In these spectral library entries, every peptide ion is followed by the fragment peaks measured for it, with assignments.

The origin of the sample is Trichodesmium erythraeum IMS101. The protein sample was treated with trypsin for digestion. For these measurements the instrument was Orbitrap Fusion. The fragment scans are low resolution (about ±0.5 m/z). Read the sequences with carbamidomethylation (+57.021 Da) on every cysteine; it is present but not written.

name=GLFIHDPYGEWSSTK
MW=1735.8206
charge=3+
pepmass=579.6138
129.21 : 52
130.21 : 67
136.12 : 628 = imm Y
137.10 : 38
143.11 : 250 = a2
144.07 : 42
159.02 : 64 = imm W
171.18 : 60 = b2
175.07 : 114
233.15 : 81
251.14 : 42
253.12 : 176
261.15 : 39
299.12 : 638
300.11 : 61
327.14 : 234
335.17 : 56 = y3
354.14 : 81
371.20 : 101
380.18 : 50
398.18 : 88 = y7(2+)
401.19 : 61
402.12 : 42
422.28 : 116 = y4
423.23 : 53
440.21 : 41
441.17 : 51
458.19 : 123
465.63 : 45
513.18 : 137
514.21 : 94
568.20 : 75 = b5
591.30 : 40 = y5-17
605.32 : 674
606.34 : 117
608.25 : 140 = y5
609.35 : 114
636.24 : 49
683.35 : 85 = b6
703.32 : 44
720.32 : 683 = y6-17
720.77 : 57
721.30 : 160
721.71 : 39
727.36 : 43
728.33 : 68
737.34 : 49 = y6
738.27 : 46
780.41 : 41 = b7
794.31 : 205 = y7
795.30 : 126 = y7+i
833.43 : 999
833.95 : 41
834.39 : 247
853.42 : 40
866.41 : 45
930.39 : 56
996.43 : 210
997.34 : 62
1027.46 : 234
1054.44 : 186 = y9
1055.44 : 189
1056.49 : 69
1170.46 : 51
Certainty: near certain, 99%

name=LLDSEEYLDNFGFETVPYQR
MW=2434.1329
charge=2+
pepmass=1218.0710
175.17 : 103 = y1
199.15 : 202 = a2
259.09 : 105
296.14 : 93
314.04 : 96 = a3
317.25 : 91
342.16 : 80 = b3
346.08 : 99
406.17 : 101
420.10 : 79
426.26 : 119
445.13 : 93
461.05 : 162
480.29 : 76
540.40 : 86
541.23 : 104 = b5-17
545.29 : 83 = y4-18
546.24 : 148 = y4-17
547.27 : 125
556.18 : 81
563.24 : 999 = y4
563.63 : 89
564.23 : 358
602.38 : 107
682.41 : 89
737.31 : 159 = y12(2+)
742.27 : 77
755.23 : 76
760.91 : 123
763.41 : 113 = y6
777.34 : 86
789.45 : 121
790.27 : 87
814.49 : 219
822.32 : 74 = a7
843.39 : 90
850.31 : 145 = b7
859.39 : 182
875.93 : 99
892.31 : 145 = y7
893.51 : 76
900.47 : 88
914.35 : 78
921.26 : 107
1005.10 : 75
1040.46 : 109
1082.61 : 80
1096.42 : 229 = y9
1096.89 : 86
1163.51 : 79
1182.17 : 103
1243.55 : 126 = y10
1244.55 : 137
1352.31 : 93
1357.57 : 216 = y11
1358.70 : 102 = y11+i
1437.54 : 76
1457.65 : 86
1472.59 : 317 = y12
1473.62 : 178 = y12+i
1543.78 : 138 = b13
1585.77 : 194 = y13
1586.69 : 92 = y13+i
1593.36 : 248
Certainty: near certain, 99%

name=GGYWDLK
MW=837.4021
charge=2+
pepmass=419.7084
129.08 : 142 = y1-18
130.19 : 124
136.09 : 999 = imm Y
137.07 : 107
147.06 : 213 = y1
148.99 : 53
158.73 : 18
159.04 : 123 = imm W
160.15 : 19
170.00 : 19
173.13 : 34
175.11 : 23
187.09 : 36
191.08 : 38
193.10 : 189
194.07 : 32
195.12 : 23
199.11 : 19
201.17 : 51
229.11 : 24
242.16 : 56 = y2-18
243.20 : 37
256.10 : 18
259.88 : 29
260.21 : 384 = y2
261.14 : 111
272.11 : 30
273.10 : 21
284.12 : 25
285.02 : 77
286.08 : 36
288.12 : 26
302.08 : 168
303.11 : 53
317.28 : 20
322.15 : 61
331.13 : 23
334.56 : 18
340.14 : 25
347.98 : 34
349.16 : 27
350.15 : 33
357.19 : 22 = y3-18
358.16 : 31 = y3-17
370.13 : 26
375.18 : 143 = y3
376.22 : 73
383.25 : 19
398.12 : 25
410.13 : 18
415.16 : 55
416.18 : 19
426.11 : 21
465.16 : 115
466.14 : 40
480.23 : 18
543.13 : 28
544.21 : 32 = y4-17
550.25 : 22
561.26 : 349 = y4
561.59 : 28
562.25 : 197
724.29 : 41 = y5
725.35 : 37
Certainty: near certain, 98%

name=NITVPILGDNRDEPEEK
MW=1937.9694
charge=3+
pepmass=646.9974
141.13 : 83
155.13 : 130
173.19 : 210
183.12 : 459
199.09 : 68
199.77 : 75
200.20 : 733 = a2
201.15 : 214
211.17 : 206
227.13 : 77
228.19 : 391 = b2
258.13 : 69 = y2-18
276.12 : 128 = y2
311.12 : 323 = b3-18
312.18 : 85
324.23 : 104
410.10 : 93 = b4-18
497.33 : 71 = a5
500.17 : 78
502.21 : 120 = y4
503.21 : 85
562.32 : 67
583.24 : 120
588.27 : 83 = b11-18(2+)
594.78 : 69 = y10(2+)
611.16 : 97
615.28 : 122
627.08 : 76
631.85 : 90
651.23 : 145
651.78 : 155 = y11(2+)
652.27 : 70
692.68 : 75
708.29 : 93 = y12(2+)
720.31 : 86
745.64 : 69
747.83 : 71
748.35 : 117
756.29 : 543
756.79 : 999 = y13(2+)
757.30 : 435
757.81 : 130
758.24 : 96
784.34 : 69
806.32 : 86 = y14(2+)
838.40 : 106
857.43 : 84
881.37 : 76
882.33 : 130
983.43 : 88
998.45 : 79 = y8-18
1010.46 : 161
1011.45 : 117
1016.40 : 152 = y8
1017.35 : 165
1188.42 : 287 = y10
1189.43 : 233 = y10+i
1237.55 : 140
1301.54 : 190 = y11
1302.52 : 255
1303.54 : 107
1366.51 : 74
1415.55 : 81
1512.67 : 160
Certainty: near certain, 99%

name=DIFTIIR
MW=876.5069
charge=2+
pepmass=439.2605
129.18 : 25
136.08 : 25
137.10 : 27
137.49 : 37
141.14 : 46
142.17 : 29
156.04 : 180
159.04 : 56
171.04 : 33
174.82 : 30
175.14 : 147 = y1
176.17 : 44
183.14 : 66
187.15 : 34
199.10 : 44
200.74 : 25
201.12 : 999 = a2
202.15 : 160
221.12 : 51
222.17 : 28
229.14 : 55 = b2
230.11 : 40
231.09 : 76
235.07 : 28
238.09 : 28
249.03 : 27
253.14 : 47
271.11 : 93 = y2-17
272.20 : 37
288.18 : 120 = y2
316.17 : 42
317.22 : 33
330.07 : 25
331.15 : 27
344.17 : 134
347.17 : 25
351.03 : 25
355.20 : 26
372.33 : 28
383.29 : 31 = y3-18
384.27 : 49 = y3-17
385.17 : 35
401.34 : 249 = y3
402.24 : 96 = y3+i
408.18 : 27
415.15 : 26
465.15 : 27
468.19 : 26
502.33 : 297 = y4
503.30 : 114 = y4+i
519.10 : 29
522.26 : 25
605.26 : 31
631.35 : 94 = y5-18
632.33 : 70
633.28 : 28
649.34 : 611 = y5
649.79 : 34
650.36 : 256
650.86 : 33
651.34 : 58
710.35 : 25
738.36 : 38
772.35 : 29
Certainty: near certain, 99%

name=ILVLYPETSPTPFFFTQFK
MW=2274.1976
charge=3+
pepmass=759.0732
130.18 : 101
136.03 : 150 = imm Y
147.04 : 100 = y1
171.15 : 210
185.18 : 134
199.12 : 687 = a2
201.13 : 113
213.14 : 182
217.09 : 234
227.09 : 951 = b2
228.14 : 185
245.09 : 132
261.10 : 119
274.08 : 216
277.12 : 149 = y2-17
294.16 : 116 = y2
310.15 : 240
326.21 : 561 = b3
328.12 : 185
341.17 : 135
356.11 : 105
359.10 : 130
376.18 : 99
377.14 : 142
379.21 : 188
390.21 : 292
392.16 : 203
397.15 : 168
404.23 : 133
405.21 : 175
415.17 : 231
422.21 : 153 = y3
439.29 : 130 = b4
440.27 : 104
444.20 : 148
461.26 : 163
474.47 : 118
489.29 : 213
509.20 : 105 = b9(2+)
523.23 : 306 = y4
531.25 : 115 = y8(2+)
531.79 : 114
560.28 : 117
602.34 : 142 = b5
622.29 : 146
670.35 : 402 = y5
671.34 : 153 = y5+i
674.29 : 126 = y11(2+)
699.36 : 120 = b6
773.39 : 105
806.33 : 99
817.36 : 545 = y6
818.33 : 244 = y6+i
897.44 : 99
911.43 : 156 = b8-18
915.47 : 103
964.42 : 327 = y7
965.39 : 179 = y7+i
1061.45 : 999 = y8
1062.49 : 496 = y8+i
1063.43 : 191
1241.58 : 169 = y10-18
1259.70 : 181 = y10
1260.58 : 186
Certainty: near certain, 99%